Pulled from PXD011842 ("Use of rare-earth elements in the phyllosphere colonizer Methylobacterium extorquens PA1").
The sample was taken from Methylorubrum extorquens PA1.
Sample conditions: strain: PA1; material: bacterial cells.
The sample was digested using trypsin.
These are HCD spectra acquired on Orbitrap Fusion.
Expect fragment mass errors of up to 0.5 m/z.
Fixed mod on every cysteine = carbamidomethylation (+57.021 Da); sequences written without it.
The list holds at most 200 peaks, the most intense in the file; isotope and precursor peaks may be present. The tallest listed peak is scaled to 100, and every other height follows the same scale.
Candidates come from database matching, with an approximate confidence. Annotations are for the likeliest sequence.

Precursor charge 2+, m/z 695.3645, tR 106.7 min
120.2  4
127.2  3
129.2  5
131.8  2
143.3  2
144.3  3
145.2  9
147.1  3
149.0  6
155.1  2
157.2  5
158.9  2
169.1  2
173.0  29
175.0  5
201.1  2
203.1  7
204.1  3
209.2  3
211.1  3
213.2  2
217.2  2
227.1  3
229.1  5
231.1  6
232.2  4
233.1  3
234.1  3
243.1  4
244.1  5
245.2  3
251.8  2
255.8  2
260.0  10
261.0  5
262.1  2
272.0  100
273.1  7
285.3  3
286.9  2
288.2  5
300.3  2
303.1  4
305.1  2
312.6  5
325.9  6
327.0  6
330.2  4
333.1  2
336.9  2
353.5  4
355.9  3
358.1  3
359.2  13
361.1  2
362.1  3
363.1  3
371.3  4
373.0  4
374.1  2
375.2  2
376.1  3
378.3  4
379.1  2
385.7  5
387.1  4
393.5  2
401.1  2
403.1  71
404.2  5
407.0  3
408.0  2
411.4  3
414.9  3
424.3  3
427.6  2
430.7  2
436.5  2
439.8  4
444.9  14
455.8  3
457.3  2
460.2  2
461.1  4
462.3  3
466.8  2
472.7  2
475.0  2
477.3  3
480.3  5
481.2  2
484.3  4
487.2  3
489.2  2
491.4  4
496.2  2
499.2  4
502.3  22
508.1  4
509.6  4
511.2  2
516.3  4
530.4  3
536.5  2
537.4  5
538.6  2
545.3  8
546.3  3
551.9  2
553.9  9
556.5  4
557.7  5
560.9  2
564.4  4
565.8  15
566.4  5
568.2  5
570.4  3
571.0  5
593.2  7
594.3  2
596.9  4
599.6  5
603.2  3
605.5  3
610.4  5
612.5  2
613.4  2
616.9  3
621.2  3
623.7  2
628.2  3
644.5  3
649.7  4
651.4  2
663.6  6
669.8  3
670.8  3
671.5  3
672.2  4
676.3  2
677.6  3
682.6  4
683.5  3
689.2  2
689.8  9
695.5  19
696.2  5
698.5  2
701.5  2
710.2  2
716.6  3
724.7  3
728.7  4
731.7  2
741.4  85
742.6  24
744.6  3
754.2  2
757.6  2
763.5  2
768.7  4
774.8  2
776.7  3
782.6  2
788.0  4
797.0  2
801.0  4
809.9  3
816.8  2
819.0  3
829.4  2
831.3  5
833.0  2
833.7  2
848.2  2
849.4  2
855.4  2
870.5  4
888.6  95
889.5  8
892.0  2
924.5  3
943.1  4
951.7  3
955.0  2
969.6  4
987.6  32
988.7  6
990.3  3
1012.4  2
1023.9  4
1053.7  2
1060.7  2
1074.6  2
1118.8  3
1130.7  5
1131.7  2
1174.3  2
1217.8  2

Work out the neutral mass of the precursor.
The expression (m/z − 1.00728) × 2 evaluates to 1388.714 Da.

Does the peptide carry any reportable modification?
Yes, the peptide bears carbamylation on the N-terminus.

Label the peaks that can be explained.
145.2 [a1]; 173.0 [b1]; 175.0 [y1]; 244.1 [a2]; 272.0 [b2]; 288.2 [y2]; 359.2 [y3]; 375.2 [a3]; 403.1 [b3]; 404.2 [b3 isotope]; 444.9 [y8^2]; 502.3 [b4]; 545.3 [y5]; 546.3 [y5 isotope]; 621.2 [a5]; 741.4 [y7]; 870.5 [y8-H2O]; 888.6 [y8]; 889.5 [y8 isotope]; 987.6 [y9]; 988.7 [y9 isotope]

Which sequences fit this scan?
[+43.0058]-EVMVFPVADALR
Match confidence: high

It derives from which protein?
Response regulator (BK022_14300, A0A1S1P890), residues 68 to 79.

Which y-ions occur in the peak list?
y1, y2, y3, y5, y7, y8 and y9.

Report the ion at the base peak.
Identity of m/z 272.0: b2 - the first 2 residues (EV), charge 1+.